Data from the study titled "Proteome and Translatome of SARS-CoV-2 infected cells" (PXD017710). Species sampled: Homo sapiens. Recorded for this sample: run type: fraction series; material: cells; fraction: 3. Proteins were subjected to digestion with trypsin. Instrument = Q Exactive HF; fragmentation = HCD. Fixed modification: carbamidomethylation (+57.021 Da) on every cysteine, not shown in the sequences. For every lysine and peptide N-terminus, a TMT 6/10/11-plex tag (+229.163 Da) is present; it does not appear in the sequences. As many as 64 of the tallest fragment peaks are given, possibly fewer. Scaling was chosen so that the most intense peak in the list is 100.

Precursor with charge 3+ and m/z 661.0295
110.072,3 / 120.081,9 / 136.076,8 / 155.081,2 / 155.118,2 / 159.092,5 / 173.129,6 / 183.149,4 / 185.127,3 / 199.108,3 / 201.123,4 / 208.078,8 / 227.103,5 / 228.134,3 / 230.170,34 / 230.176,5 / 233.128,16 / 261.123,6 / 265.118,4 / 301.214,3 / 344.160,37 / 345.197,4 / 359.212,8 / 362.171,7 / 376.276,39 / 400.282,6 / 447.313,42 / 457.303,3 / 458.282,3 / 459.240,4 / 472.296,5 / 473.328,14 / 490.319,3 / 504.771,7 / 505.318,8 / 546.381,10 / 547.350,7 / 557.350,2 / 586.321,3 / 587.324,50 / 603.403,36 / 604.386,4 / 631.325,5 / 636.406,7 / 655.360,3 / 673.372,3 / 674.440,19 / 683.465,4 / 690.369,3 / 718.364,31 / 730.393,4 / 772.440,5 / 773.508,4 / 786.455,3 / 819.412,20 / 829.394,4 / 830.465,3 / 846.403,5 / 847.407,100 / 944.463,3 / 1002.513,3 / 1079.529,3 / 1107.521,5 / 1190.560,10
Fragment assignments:
136.076 → imm Y
173.129 → int TV-28
199.108 → int EP-28
201.123 → int TV
227.103 → int EP
228.134 → int VAG
230.170 → intact tag
233.128 → int PY-28
261.123 → int PY
265.118 → int YT
344.160 → int PYT-18
359.212 → b1
362.171 → int PYT
376.276 → y1
447.313 → y2
472.296 → b2
546.381 → y3
587.324 → b3
603.403 → y4
674.440 → y5
690.369 → a4
718.364 → b4
773.508 → y6
819.412 → a5
829.394 → b5-18
847.407 → b5
944.463 → b6
1079.529 → a7
1107.521 → b7
1190.560 → b8-18
Matches:
#1 ELDMEPYTVAGVAK, very strong
Modifications: only the fixed ones; Mass error: +1.2 ppm; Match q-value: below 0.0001; Protein: Ubiquitin carboxyl-terminal hydrolase 9X (USP9X, Q93008); Location: 1821-1834; Order taken from the database: none